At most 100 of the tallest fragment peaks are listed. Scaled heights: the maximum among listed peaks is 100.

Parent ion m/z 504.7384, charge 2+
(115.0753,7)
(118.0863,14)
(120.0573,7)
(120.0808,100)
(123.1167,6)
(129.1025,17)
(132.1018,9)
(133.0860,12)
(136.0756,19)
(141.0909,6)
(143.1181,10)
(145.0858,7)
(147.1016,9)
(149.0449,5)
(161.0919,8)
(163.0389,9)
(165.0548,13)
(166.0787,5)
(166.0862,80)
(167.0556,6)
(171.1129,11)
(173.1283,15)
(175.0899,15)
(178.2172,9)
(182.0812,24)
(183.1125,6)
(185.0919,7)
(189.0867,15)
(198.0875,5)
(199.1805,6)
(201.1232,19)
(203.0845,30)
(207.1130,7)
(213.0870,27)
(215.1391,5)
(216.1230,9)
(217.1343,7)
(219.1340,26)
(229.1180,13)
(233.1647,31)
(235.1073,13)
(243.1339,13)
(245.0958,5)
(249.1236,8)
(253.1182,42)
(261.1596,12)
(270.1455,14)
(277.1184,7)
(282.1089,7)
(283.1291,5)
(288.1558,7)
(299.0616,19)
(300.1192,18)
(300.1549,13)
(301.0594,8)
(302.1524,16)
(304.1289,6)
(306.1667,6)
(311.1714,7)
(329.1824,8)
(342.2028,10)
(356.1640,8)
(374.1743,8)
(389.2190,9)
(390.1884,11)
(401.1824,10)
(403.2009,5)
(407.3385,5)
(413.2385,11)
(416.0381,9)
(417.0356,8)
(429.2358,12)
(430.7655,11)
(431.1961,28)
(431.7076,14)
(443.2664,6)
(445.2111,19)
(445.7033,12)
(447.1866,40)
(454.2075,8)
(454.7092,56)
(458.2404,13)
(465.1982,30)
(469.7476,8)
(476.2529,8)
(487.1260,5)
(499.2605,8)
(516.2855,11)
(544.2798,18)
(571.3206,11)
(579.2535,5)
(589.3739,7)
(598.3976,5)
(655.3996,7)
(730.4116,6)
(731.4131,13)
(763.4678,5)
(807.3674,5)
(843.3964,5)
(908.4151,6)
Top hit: MAVELPDSF (confidence 99%)
Modified residues: none
Elemental formula: C45H69N9O15S
Calculated monoisotopic mass: 1007.4634 Da
Cleavages seen: 6 of 8
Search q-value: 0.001
Protein: Beta-adrenergic receptor kinase 1 (GRK2, P25098)
Protein's organism: Homo sapiens
Peaks accounted for:
  120.0808 F immonium
  166.0862 y1
  175.0899 a2
  203.0845 b2
  235.1073 y2-H2O
  253.1182 y2
  282.1089 internal PDS-H2O
  300.1192 internal PDS
  300.1549 internal AVE
  302.1524 b3
  342.2028 internal VEL
  403.2009 a4
  413.2385 internal AVEL
  431.1961 b4
  447.1866 y4-H2O
  465.1982 y4
  516.2855 a5
  544.2798 b5
  843.3964 b8

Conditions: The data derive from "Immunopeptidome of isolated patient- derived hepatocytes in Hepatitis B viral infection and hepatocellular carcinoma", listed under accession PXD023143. The sample comes from Homo sapiens. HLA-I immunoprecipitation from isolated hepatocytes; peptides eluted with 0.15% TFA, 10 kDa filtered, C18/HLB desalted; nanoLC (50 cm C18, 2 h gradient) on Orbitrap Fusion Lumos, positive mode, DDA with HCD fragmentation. Experimental condition: extract: HLA-I bound peptides (immunoprecipitation). No protease was added before measurement. Which instrument and fragmentation? Orbitrap Fusion Lumos and HCD.